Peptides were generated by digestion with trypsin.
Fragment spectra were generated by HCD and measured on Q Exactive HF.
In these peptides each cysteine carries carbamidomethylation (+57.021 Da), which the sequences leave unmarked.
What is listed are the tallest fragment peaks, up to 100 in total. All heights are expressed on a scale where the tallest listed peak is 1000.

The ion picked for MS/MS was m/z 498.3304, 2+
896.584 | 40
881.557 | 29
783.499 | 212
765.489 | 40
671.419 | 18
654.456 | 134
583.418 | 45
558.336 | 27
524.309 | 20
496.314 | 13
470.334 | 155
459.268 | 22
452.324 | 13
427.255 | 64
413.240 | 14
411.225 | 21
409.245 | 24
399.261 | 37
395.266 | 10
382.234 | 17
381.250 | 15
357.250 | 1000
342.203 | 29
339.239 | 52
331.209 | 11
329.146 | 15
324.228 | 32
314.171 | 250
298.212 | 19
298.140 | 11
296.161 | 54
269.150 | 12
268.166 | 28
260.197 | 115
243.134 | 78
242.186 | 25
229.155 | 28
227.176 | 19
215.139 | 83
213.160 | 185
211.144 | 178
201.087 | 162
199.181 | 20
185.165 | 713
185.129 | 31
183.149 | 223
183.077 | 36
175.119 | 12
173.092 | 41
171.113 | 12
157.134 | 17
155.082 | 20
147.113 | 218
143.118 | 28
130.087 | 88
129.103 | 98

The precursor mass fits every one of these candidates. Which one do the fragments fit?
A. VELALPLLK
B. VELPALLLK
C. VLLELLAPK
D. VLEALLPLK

Best fit: D
How many b and y ions does each candidate match? 8 for A, 5 for B, 4 for C and 11 for D.

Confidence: 99%
Annotation:
147.113  y1+
260.197  y2+
357.250  y3+
470.334  y4+
583.418  y5+
654.456  y6+
783.499  y7+
896.584  y8+
213.160  b2+
342.203  b3+
413.240  b4+
129.103  y1-H2O+
130.087  y1-NH3+
242.186  y2-H2O+
339.239  y3-H2O+
452.324  y4-H2O+
765.489  y7-H2O+
185.165  a2+
157.134  AL-CO internal
173.092  EA-CO internal
183.077  EA-H2O internal
183.149  LP-CO internal
185.129  AL internal
199.181  LL-CO internal
201.087  EA internal
211.144  LP internal
215.139  LE-CO internal
227.176  LL internal
243.134  LE internal
296.161  LEA-H2O internal
298.212  ALL internal
314.171  LEA internal
324.228  LLP internal
395.266  ALLP internal
427.255  LEAL internal